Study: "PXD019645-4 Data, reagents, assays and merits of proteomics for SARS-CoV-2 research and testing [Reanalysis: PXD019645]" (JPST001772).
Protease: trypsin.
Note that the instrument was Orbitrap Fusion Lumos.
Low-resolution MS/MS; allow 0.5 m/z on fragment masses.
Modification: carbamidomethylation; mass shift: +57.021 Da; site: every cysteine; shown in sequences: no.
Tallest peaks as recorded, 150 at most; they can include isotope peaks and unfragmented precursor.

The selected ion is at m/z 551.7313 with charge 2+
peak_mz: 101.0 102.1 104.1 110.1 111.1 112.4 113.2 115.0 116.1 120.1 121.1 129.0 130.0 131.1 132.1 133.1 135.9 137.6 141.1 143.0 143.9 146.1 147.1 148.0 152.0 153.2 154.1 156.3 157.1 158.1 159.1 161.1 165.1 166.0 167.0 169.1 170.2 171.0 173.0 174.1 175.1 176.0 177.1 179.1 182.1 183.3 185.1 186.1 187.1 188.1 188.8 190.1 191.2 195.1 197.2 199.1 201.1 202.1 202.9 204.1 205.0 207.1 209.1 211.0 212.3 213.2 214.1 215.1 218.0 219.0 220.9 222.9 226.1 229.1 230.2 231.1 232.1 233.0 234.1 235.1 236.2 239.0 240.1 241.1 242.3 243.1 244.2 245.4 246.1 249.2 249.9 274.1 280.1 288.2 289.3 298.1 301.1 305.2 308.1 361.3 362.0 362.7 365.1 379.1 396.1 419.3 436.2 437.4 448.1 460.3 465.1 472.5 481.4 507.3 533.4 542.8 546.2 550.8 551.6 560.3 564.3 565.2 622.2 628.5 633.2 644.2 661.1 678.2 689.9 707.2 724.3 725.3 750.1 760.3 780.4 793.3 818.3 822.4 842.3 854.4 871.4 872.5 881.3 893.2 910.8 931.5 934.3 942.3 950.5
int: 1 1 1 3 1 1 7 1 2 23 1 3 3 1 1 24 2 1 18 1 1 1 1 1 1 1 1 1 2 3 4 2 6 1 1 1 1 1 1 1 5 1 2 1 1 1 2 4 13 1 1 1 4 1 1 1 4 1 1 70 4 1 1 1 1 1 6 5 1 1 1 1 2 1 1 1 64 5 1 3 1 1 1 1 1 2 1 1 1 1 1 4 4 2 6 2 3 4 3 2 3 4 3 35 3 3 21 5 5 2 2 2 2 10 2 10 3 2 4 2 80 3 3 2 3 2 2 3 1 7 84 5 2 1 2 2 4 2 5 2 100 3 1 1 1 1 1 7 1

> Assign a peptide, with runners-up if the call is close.
- CAFCGAGFGR [99%]

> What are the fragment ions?
120.1 (imm(F)); 133.1 (a(1)); 157.1 (y(1)-H2O); 158.1 (y(1)-NH3); 175.1 (y(1)); 204.1 (a(2)); 232.1 (y(2)); 379.1 (b(3) or y(3)); 419.3 (y(4)-NH3); 436.2 (y(4)); 507.3 (y(5)); 542.8 (p-H2O^2); 564.3 (y(6)); 565.2 (y(6)+i); 724.3 (y(7)); 725.3 (y(7)+i); 871.4 (y(8)); 872.5 (y(8)+i); 942.3 (y(9))

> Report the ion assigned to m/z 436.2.
That's y(4) at m/z 436.2, in other words the last 4 residues (GFGR), charge 1+.

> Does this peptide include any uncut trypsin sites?
No missed sites.

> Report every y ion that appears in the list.
y1, y2, y4, y5, y6, y7, y8 and y9.